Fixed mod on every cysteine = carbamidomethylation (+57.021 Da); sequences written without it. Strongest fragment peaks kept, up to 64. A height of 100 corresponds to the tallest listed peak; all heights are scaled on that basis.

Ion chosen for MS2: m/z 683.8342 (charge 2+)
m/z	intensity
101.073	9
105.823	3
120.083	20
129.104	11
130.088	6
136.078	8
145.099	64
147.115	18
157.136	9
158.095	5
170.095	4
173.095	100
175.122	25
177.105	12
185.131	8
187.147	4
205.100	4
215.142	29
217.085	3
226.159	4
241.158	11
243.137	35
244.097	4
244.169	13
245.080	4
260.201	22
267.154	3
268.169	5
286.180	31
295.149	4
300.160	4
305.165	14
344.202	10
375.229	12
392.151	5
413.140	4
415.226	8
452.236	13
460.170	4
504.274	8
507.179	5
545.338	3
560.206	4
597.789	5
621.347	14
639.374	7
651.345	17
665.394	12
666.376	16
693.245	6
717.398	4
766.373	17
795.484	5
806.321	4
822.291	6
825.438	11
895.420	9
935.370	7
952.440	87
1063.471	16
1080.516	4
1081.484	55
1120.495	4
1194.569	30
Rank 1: TALEGEDFEDIK - 0.99
Molecular formula: C59H91N13O24
Matched intensity: 71%
Bonds covered: 10 of 11
Source protein: Chaperone protein DnaK (dnaK, A0A1D2KP24)
Protein positions: 544-555
Order not fixed by the main ion series: T1-A2
Labelled peaks:
147.115 → y1
260.201 → y2
375.229 → y3
504.274 → y4
651.345 → y5
766.373 → y6
895.420 → y7
952.440 → y8
1081.484 → y9
1194.569 → y10
597.789 → y10^2
173.095 → b2
286.180 → b3
415.226 → b4
129.104 → y1-18
130.088 → y1-17
1063.471 → y9-18
268.169 → b3-18
145.099 → a2
157.136 → internal AL-28
185.131 → internal AL
215.142 → internal LE-28
217.085 → internal ED-28
243.137 → internal LE
245.080 → internal ED
300.160 → internal LEG
392.151 → internal EDF
507.179 → internal DFED
120.083 → F immonium

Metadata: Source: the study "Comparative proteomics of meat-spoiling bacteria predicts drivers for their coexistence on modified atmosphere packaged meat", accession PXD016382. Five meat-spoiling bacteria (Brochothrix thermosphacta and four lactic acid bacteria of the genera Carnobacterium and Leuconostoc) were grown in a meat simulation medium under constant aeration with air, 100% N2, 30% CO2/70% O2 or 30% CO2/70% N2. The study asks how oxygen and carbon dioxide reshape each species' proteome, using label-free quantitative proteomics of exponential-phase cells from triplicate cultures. Sample conditions: material: bacterial cells; medium: meat simulation medium; time: exponential growth phase. Digestion protease: trypsin. Fragmentation by HCD; spectra measured on Q Exactive HF-X.